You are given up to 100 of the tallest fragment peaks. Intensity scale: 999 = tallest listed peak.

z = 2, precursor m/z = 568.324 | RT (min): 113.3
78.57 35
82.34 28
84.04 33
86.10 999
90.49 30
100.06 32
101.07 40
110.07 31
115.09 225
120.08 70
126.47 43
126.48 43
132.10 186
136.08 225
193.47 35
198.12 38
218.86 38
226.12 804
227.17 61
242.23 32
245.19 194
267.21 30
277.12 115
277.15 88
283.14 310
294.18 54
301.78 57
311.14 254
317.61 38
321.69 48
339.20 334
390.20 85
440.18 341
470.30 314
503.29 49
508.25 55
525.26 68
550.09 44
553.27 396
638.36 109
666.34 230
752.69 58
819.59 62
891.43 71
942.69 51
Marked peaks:
y1	132.10
y2	245.19
y4	470.30
b2	311.14
b3	440.18
b4	553.27
b5	666.34
y2-18	227.17
a2	283.14
internal PQ-28	198.12
internal PQ	226.12
internal FE	277.12
internal LPQ	339.20
internal FEL	390.20
internal FELL	503.29
immonium E-18	84.04
immonium L/I	86.10
immonium Q	101.07
immonium F	120.08
immonium Y	136.08
Best hit: YFELLPQLL - 0.99
Monoisotopic mass: 1134.6325 Da | Explained intensity: 78% | Source protein: Importin N-terminal domain-containing protein (SMACR_03526, A0A8S9A677) | Protein positions: 219-227 | Species: Sordaria macrospora | Observed mass: 1134.633 Da | Cleavage: one end was not made by the enzyme

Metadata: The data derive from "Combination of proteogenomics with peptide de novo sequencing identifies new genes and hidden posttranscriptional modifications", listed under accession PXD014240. Biological source: Sordaria macrospora. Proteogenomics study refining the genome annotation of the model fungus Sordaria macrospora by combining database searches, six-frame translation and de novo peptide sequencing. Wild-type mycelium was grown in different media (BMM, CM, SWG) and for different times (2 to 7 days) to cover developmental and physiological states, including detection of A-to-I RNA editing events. Sample details: strain: R19027 (wild type); genotype: wild type; genome: PRJNA391581; material: mycelium; time: 7 days; medium: BMM liquid medium; method: trypsin digestion, pH 8. Proteolysis was carried out with trypsin.